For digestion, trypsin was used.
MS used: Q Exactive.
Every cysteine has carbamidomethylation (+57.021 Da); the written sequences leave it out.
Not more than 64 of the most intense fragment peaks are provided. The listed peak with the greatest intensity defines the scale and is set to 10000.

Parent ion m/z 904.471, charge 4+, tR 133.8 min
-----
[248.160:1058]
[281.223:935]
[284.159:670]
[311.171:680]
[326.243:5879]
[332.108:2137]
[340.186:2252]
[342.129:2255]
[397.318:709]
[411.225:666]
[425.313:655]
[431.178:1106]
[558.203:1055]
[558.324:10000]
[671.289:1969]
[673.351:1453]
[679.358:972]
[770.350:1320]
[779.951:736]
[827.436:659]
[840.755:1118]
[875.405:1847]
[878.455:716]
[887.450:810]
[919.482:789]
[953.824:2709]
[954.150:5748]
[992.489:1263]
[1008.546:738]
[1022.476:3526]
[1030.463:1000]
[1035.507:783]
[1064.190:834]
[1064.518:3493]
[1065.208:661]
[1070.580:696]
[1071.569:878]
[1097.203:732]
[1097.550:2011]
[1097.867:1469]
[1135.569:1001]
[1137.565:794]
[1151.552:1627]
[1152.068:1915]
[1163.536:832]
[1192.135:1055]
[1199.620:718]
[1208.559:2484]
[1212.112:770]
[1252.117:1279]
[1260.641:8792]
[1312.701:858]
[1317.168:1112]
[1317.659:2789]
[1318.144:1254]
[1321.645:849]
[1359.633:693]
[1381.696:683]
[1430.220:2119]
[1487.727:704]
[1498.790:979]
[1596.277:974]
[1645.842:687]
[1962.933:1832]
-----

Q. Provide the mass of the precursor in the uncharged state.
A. From (m/z − 1.00728) × 4 we get 3613.855 Da.

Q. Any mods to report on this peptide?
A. No, nothing to report.

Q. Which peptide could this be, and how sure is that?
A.
* VLIVSEDPELPYMRPPLSKELWFSDDPNVTK (99%)

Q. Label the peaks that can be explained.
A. 248.160 (y2) | 311.171 (int PNV) | 326.243 (b3) | 332.108 (int SED) | 340.186 (int PEL) | 342.129 (int EDP) | 397.318 (a4) | 425.313 (b4) | 431.178 (int VSED) | 558.324 (y5) | 673.351 (y6) | 840.755 (y21^3+) | 875.405 (y8) | 878.455 (y22^3+) | 953.824 (y24^3+) | 1022.476 (y9) | 1064.190 (y27^3+) | 1097.203 (y28^3+) | 1208.559 (y10) | 1212.112 (y20^2+) | 1252.117 (y21-17^2+) | 1260.641 (y21^2+) | 1317.168 (y22^2+) | 1317.659 (y22^2+ isotope) | 1321.645 (y11) | 1381.696 (y23^2+) | 1430.220 (y24^2+) | 1487.727 (y25^2+)

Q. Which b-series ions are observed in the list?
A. b3 and b4.

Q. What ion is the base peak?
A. m/z 558.324 is y5: the last 5 residues (PNVTK), charge 1+.